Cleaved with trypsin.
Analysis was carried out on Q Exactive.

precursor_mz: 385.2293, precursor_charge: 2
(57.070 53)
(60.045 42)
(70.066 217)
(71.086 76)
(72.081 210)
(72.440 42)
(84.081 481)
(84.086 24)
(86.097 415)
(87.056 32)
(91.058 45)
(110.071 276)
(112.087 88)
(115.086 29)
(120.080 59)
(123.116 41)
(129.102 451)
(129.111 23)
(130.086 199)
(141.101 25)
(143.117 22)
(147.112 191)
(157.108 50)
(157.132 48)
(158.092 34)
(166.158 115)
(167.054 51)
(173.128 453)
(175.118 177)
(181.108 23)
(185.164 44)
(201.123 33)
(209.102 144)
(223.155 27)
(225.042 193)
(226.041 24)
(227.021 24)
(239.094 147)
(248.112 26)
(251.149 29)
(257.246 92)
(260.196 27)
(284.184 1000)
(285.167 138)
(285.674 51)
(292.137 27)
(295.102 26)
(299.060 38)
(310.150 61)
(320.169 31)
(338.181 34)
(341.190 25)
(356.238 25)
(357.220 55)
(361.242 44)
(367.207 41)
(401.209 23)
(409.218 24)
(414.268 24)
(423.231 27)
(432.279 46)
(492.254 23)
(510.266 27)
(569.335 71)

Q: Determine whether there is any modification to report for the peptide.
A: Nope.

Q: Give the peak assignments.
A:
- 147.11: y1+ +K
- 260.20: y2+ +L
- 361.24: y3+ +T
- 432.28: y4+ +A
- 569.34: y5+ +H
- 201.12: b2+ +SI
- 338.18: b3+ +H
- 409.22: b4+ +A
- 510.27: b5+ +T
- 129.10: y1-H2O+
- 130.09: y1-NH3+
- 414.27: y4-H2O+
- 320.17: b3-H2O+
- 492.25: b5-H2O+
- 60.05: a1+
- 173.13: a2+
- 292.14: HAT-H2O internal
- 310.15: HAT internal
- 423.23: IHAT internal
- 84.08: K-NH3 immonium
- 86.10: L/I immonium
- 110.07: H immonium

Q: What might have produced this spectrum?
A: SIHATLK, probability 99%

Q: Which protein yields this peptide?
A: Uncharacterized protein (NITMOv2_4834, A0A0K2GKQ2), residues 293 to 299.

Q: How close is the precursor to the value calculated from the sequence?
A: The error is -6.9 ppm relative to the theoretical m/z of 385.2320.